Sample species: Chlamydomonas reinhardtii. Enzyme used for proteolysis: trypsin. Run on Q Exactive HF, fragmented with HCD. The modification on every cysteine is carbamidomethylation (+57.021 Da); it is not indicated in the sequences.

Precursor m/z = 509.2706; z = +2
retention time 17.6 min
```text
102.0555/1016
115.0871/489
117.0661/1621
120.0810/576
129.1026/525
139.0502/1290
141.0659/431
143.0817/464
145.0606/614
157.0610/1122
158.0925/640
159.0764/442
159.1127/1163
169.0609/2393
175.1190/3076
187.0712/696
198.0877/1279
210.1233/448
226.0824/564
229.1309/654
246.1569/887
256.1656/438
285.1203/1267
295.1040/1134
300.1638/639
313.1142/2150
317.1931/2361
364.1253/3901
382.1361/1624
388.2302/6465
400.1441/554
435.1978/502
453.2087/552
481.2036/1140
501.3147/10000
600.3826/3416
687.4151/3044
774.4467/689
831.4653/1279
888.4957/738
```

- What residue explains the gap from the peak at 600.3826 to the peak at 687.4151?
  Taking the difference yields 87.0325, in agreement with serine (S), residue mass 87.0320.

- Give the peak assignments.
  175.1190 y1 | 246.1569 y2 | 317.1931 y3 | 388.2302 y4 | 501.3147 y5 | 600.3826 y6 | 687.4151 y7 | 774.4467 y8 | 831.4653 y9 | 888.4957 y10 | 187.0712 b2 | 158.0925 y1-NH3 | 229.1309 y2-NH3 | 300.1638 y3-NH3 | 169.0609 b2-H2O | 226.0824 b3-H2O | 313.1142 b4-H2O | 400.1441 b5-H2O | 102.0555 a1 | 159.0764 a2 | 115.0871 int. AA-CO | 117.0661 int. GS-CO | 143.0817 int. AA | 145.0606 int. GS | 256.1656 int. LAA

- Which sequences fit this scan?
  EGGSSVLAAAR
P(correct): 99%